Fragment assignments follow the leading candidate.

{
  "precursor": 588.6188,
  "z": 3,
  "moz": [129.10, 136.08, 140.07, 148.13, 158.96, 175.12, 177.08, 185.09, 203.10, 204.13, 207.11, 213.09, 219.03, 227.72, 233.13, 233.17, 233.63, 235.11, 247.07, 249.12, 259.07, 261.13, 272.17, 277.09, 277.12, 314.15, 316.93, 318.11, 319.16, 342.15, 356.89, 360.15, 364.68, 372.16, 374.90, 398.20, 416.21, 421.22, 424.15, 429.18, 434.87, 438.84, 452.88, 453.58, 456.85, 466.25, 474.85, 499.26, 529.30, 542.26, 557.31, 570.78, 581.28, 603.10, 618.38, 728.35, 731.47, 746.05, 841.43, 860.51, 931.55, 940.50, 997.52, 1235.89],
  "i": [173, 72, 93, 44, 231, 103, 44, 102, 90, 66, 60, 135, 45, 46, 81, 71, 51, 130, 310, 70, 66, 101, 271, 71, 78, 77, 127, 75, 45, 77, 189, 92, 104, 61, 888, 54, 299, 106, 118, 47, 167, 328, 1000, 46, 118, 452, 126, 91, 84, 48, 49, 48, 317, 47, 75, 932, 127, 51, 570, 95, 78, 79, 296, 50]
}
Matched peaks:
728.35 → y6
841.43 → y7
466.25 → y4
581.28 → y5
997.52 → y9
272.17 → y2
213.09 → b2-H2O
424.15 → int. FEM(ox)
421.22 → y7²⁺
364.68 → y6²⁺
175.12 → y1
360.15 → b3-H2O
499.26 → y9²⁺
203.10 → a2
940.50 → y8
233.63 → y4²⁺
Peptide matches:
- ETFEM(ox)LGVIFDGHPR | 0.99
Modifications: oxidation on M5
Elemental formula: C79H118N20O24S
Calculated mass: 1762.8349 Da
Matched intensity: 37%
Bond coverage: 8 of 14
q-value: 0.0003
Protein: NADH dehydrogenase (NCAV_0266, A0A2K5AP93)
Protein positions: 129-143
Taxon: Candidatus Nitrosocaldus
Observed mass: 1762.835 Da
Residues whose order the peaks leave open: E1-L6, G12-H13

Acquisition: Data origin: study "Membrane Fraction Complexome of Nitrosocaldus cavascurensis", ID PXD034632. The sample analysed here came from Candidatus Nitrosocaldus cavascurensis. The study investigates the subunit composition of the archaeal ammonia monooxygenase (AMO) complex using blue-native PAGE complexome profiling of membrane protein complexes. This dataset covers the thermophilic ammonia-oxidizing archaeon Nitrosocaldus cavascurensis, grown as a bioreactor batch culture; selected gel bands from one membrane preparation were analysed by mass spectrometry. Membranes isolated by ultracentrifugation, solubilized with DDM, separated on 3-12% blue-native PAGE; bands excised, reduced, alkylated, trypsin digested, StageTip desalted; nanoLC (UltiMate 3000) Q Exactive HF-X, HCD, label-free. The sample: material: cell membrane fraction; medium: freshwater medium with 1 mM ammonium chloride and 1 mM pyruvate; setting: bioreactor batch culture at 68 °C, pH 7.0; extract: n-dodecyl-beta-D-maltoside solubilized membrane proteins, blue-native PAGE gel bands. Peptides were produced with trypsin as the protease. Multiply charged fragments may be listed at their singly charged m/z, since the data were charge-deconvoluted.